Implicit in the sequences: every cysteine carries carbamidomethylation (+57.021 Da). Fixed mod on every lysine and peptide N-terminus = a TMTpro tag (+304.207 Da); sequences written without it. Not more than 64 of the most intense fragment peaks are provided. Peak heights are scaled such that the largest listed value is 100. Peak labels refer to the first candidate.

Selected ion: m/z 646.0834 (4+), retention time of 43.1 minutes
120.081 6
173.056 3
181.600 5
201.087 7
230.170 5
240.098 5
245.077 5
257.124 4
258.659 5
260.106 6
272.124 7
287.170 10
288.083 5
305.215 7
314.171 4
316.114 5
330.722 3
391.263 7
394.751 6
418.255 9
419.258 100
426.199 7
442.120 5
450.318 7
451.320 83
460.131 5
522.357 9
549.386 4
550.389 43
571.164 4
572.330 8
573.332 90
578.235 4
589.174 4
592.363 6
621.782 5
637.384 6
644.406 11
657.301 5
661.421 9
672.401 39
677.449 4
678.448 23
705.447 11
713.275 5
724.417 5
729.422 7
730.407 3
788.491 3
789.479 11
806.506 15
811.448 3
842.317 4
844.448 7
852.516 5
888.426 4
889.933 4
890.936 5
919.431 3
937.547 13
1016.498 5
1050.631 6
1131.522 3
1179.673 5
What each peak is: 173.056 int. GN[Deamidated], 201.087 int. EA, 245.077 int. DE, 257.124 int. QQ, 260.106 int. MQ, 272.124 int. VGN[Deamidated], 288.083 int. N[Deamidated]GD, 305.215 cleaved tag, 314.171 int. AEL, 316.114 int. DEA, 391.263 a1+, 419.258 b1+, 426.199 int. PGVGN[Deamidated], 451.320 y1+, 550.389 y2+, 573.332 b3+, 644.406 a4+, 661.421 y3-NH3+, 672.401 b4+, 678.448 y3+, 729.422 b5+, 788.491 y4-H2O+, 789.479 y4-NH3+, 806.506 y4+, 844.448 b6+, 937.547 y5+, 1016.498 b8+, 1050.631 y6+, 1131.522 b9+, 1179.673 y7+
ID: NPGVGN[Deamidated]GDDEAAELMQQVK (high, 98%)
Calculated mass: 2580.2987 Da; Error: +2.3 ppm; Explained intensity: 75%; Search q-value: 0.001; Protein: Microtubule-associated protein RP/EB family member 1 (Mapre1, Q61166); Taxon: Mus musculus; Neutral mass: 2580.304 Da

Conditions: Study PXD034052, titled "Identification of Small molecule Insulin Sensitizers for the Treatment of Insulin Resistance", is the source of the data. Species of origin: Mus musculus. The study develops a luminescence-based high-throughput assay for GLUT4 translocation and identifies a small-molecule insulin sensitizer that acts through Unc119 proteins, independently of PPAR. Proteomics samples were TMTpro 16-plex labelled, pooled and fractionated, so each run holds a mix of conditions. Sample details: multiplex: pooled TMTpro-16plex channels of mixed experimental conditions. The enzyme used for digestion was trypsin. For these measurements the instrument was Orbitrap Eclipse and fragmentation was done by HCD.